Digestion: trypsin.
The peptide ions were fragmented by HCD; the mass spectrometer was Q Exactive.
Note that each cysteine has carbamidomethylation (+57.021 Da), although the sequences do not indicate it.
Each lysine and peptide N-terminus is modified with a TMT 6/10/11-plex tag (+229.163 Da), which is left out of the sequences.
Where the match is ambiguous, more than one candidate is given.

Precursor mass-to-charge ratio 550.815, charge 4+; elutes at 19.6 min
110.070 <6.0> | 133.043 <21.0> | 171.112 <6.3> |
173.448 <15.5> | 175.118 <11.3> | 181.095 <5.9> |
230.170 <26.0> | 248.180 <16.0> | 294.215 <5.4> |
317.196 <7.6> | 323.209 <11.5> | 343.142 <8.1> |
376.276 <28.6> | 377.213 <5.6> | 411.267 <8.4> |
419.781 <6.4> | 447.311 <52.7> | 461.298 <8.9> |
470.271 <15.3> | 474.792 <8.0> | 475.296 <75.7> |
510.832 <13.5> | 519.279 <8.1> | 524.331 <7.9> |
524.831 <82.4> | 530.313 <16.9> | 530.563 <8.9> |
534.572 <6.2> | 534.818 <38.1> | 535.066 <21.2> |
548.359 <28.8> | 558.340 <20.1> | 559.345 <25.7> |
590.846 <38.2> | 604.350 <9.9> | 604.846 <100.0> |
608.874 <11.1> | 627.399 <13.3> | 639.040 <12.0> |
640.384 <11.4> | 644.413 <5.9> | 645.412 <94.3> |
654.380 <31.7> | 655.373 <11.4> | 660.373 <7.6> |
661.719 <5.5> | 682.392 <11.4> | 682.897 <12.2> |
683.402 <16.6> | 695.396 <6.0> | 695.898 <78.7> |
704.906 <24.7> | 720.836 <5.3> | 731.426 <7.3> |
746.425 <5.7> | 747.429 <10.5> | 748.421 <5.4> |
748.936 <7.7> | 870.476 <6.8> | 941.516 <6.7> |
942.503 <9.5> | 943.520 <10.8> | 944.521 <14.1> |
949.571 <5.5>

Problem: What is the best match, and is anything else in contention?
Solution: KYAQVCVTM[+15.9949]PTAK (prob. 99%)

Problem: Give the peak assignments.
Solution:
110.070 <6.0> ? | 133.043 <21.0> imm(C(cam)) | 171.112 <6.3> ? |
173.448 <15.5> ? | 175.118 <11.3> ? | 181.095 <5.9> ? |
230.170 <26.0> tag ion | 248.180 <16.0> ? | 294.215 <5.4> b1^2 |
317.196 <7.6> ? | 323.209 <11.5> y4^2 | 343.142 <8.1> ? |
376.276 <28.6> y1 | 377.213 <5.6> ? | 411.267 <8.4> b3^2 |
419.781 <6.4> ? | 447.311 <52.7> y2 | 461.298 <8.9> ? |
470.271 <15.3> ? | 474.792 <8.0> ? | 475.296 <75.7> b4^2 |
510.832 <13.5> ? | 519.279 <8.1> ? | 524.331 <7.9> ? |
524.831 <82.4> b5^2 | 530.313 <16.9> ? | 530.563 <8.9> ? |
534.572 <6.2> ? | 534.818 <38.1> p-CH4SO^4 | 535.066 <21.2> p-CH4SO^4 13C |
548.359 <28.8> y3 | 558.340 <20.1> ? | 559.345 <25.7> ? |
590.846 <38.2> ? | 604.350 <9.9> ? | 604.846 <100.0> b6^2 |
608.874 <11.1> ? | 627.399 <13.3> y4-H2O | 639.040 <12.0> ? |
640.384 <11.4> ? | 644.413 <5.9> ? | 645.412 <94.3> y4 |
654.380 <31.7> b7^2 | 655.373 <11.4> ? | 660.373 <7.6> ? |
661.719 <5.5> ? | 682.392 <11.4> ? | 682.897 <12.2> ? |
683.402 <16.6> ? | 695.396 <6.0> ? | 695.898 <78.7> b8-H2O^2 |
704.906 <24.7> b8^2 | 720.836 <5.3> ? | 731.426 <7.3> ? |
746.425 <5.7> ? | 747.429 <10.5> ? | 748.421 <5.4> ? |
748.936 <7.7> ? | 870.476 <6.8> ? | 941.516 <6.7> ? |
942.503 <9.5> ? | 943.520 <10.8> ? | 944.521 <14.1> ? |
949.571 <5.5> ?

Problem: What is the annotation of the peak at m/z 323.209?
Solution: The identity of the m/z 323.209 peak is y4^2: the last 4 residues (PTAK), charge 2+.

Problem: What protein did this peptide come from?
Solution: Photosystem II 5 kDa protein, chloroplastic (PSBT, Q39195), residues 87 to 99 (other genes whose proteins hold it: 1).